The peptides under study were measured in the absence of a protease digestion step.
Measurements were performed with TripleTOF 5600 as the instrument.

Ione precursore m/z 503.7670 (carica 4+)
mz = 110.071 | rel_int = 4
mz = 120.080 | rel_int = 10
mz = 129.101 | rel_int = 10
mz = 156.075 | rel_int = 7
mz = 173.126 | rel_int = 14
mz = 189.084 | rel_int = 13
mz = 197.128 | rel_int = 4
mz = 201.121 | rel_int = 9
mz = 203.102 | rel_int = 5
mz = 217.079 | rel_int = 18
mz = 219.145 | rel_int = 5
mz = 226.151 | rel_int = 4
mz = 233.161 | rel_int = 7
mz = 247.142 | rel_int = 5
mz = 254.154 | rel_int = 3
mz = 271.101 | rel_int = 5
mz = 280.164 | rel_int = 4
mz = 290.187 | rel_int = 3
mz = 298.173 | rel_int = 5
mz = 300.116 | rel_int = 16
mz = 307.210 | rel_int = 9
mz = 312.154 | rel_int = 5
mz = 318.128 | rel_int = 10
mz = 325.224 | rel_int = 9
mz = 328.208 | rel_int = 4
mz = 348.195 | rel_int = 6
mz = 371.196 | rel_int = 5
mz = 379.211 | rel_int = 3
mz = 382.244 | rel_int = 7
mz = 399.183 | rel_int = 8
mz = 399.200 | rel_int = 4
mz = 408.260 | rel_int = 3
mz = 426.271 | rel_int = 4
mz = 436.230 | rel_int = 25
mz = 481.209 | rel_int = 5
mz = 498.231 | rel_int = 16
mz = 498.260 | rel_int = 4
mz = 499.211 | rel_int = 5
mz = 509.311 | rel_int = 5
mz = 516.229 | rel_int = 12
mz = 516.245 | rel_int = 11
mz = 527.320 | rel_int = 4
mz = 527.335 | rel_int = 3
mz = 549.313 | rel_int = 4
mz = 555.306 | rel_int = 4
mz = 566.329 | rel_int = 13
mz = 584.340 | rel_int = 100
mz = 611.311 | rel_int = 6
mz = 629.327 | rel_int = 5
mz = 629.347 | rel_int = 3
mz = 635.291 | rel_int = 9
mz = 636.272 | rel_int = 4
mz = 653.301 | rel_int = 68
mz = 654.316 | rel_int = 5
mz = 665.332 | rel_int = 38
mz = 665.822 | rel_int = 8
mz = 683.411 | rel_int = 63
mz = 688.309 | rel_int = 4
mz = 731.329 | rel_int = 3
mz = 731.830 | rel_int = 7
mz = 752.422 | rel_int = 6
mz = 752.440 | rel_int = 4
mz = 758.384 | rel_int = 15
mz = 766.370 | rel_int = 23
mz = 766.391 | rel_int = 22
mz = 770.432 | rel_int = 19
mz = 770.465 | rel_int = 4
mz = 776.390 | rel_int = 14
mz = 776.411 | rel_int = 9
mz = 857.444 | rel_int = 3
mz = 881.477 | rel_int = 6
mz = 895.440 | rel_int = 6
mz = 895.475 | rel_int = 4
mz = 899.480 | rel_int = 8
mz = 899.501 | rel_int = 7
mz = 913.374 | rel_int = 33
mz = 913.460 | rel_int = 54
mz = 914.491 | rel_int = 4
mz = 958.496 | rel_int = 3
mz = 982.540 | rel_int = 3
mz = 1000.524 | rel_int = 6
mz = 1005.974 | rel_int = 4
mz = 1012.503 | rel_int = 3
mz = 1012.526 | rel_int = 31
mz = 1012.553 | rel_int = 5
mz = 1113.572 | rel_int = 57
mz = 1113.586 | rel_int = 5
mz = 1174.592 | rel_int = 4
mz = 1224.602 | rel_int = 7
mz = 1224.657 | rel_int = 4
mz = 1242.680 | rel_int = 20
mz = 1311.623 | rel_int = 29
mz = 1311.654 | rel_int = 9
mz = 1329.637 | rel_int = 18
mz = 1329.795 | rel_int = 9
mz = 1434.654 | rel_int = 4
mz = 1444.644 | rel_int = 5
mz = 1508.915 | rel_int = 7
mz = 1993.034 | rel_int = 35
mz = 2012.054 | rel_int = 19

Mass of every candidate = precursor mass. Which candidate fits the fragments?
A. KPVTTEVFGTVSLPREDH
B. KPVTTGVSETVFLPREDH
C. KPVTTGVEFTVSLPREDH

It's B: KPVTTGVSETVFLPREDH.

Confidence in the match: 0.99
Ions assigned: {"110.071": "imm H", "120.080": "imm F", "156.075": "y1", "173.126": "VT-CO internal", "189.084": "SE-CO internal", "197.128": "PV internal", "201.121": "VT internal", "203.102": "TT internal", "217.079": "SE internal", "219.145": "VF-CO internal", "226.151": "b2", "247.142": "VF internal", "271.101": "y2", "280.164": "PVT-H2O internal", "298.173": "PVT internal", "300.116": "SET-H2O internal", "307.210": "b3-H2O", "318.128": "SET internal", "325.224": "b3", "348.195": "TVF internal", "408.260": "b4-H2O", "426.271": "b4", "498.231": "PRED internal", "498.260": "y8-NH3++", "509.311": "b5-H2O", "527.320": "b5", "555.306": "PVTTGV internal", "566.329": "b6-H2O", "584.340": "b6", "635.291": "y5-H2O", "636.272": "y5-NH3", "653.301": "y5", "665.332": "y11++", "665.822": "y11++ isotope", "683.411": "b7", "752.422": "b8-H2O", "766.391": "y6", "770.432": "b8", "881.477": "b9-H2O", "895.440": "y7-H2O", "899.480": "b9", "913.460": "y7", "982.540": "b10-H2O", "1000.524": "b10", "1012.526": "y8", "1113.572": "y9", "1224.602": "y10-H2O", "1311.623": "y11-H2O", "1329.637": "y11", "2012.054": "prec"}